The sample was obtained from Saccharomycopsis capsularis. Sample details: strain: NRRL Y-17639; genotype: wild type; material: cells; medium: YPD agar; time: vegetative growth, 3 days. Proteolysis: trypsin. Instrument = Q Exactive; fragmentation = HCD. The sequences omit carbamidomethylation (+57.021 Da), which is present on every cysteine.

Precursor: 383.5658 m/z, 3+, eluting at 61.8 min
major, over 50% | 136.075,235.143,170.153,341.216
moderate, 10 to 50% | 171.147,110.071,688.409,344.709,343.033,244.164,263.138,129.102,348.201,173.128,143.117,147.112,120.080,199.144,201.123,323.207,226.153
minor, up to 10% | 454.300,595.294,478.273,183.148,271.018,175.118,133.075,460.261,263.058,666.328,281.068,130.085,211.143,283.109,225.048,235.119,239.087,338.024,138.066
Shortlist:
1. VVYVPLHPPK (confident, 99%)
Mass error: +0.2 ppm | Matched intensity: 69% | Bond coverage: 6 of 9 | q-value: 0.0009 | Measured neutral mass: 1147.676 Da | Order taken from the database: Y3-V4, P5-L6
Assignments: 136.08 = imm Y | 235.14 = VY-CO internal | 341.22 = y3+ | 171.15 = a2+ | 110.07 = imm H | 688.41 = y6+ | 344.71 = y6++ | 244.16 = y2+ | 263.14 = VY internal | 129.10 = y1-H2O+ | 348.20 = PLH internal | 147.11 = y1+ | 199.14 = b2+ | 323.21 = y3-H2O+ | 226.15 = y2-H2O+ | 478.27 = y4+ | 183.15 = PL-CO internal | 460.26 = y4-H2O+ | 130.09 = y1-NH3+ | 211.14 = PL internal | 235.12 = HP internal